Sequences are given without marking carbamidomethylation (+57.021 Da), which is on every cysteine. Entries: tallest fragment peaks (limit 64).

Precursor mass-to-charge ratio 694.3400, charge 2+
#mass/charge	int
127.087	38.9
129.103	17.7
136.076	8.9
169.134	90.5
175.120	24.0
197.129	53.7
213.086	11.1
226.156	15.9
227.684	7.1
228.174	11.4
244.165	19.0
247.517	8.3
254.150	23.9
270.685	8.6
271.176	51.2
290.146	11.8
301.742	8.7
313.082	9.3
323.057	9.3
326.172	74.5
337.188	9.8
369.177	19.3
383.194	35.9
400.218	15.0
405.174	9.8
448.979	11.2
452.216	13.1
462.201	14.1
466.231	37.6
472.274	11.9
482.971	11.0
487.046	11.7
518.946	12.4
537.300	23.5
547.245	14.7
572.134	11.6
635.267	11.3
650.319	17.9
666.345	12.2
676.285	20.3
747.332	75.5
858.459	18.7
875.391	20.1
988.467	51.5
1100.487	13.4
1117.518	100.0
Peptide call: (carb)-VKELQAEQEDR, strong
Mods: carbamylation on the N-terminus; Mass error: -6.1 ppm; Backbone bonds with an ion: 8 of 10; Protein match: Vigilin (HDLBP, Q00341); Residues: 1038-1048; Stretches of unproven order: V1-K2, Q8-E9
Peak annotations: 175.120 -> y1; 254.150 -> b2-NH3; 271.176 -> b2; 290.146 -> y2; 383.194 -> b3-NH3; 400.218 -> b3; 547.245 -> y4; 676.285 -> y5; 747.332 -> y6; 875.391 -> y7; 988.467 -> y8; 1100.487 -> y9-NH3; 1117.518 -> y9

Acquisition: Species of origin: Homo sapiens. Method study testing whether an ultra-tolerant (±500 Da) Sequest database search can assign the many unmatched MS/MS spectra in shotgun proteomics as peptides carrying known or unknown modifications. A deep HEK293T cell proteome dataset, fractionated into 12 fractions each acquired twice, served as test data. Experimental condition: strain: HEK293T; material: cells; method: Q Exactive, data-dependent MS/MS. Protease used: trypsin. How were the ions fragmented? By HCD.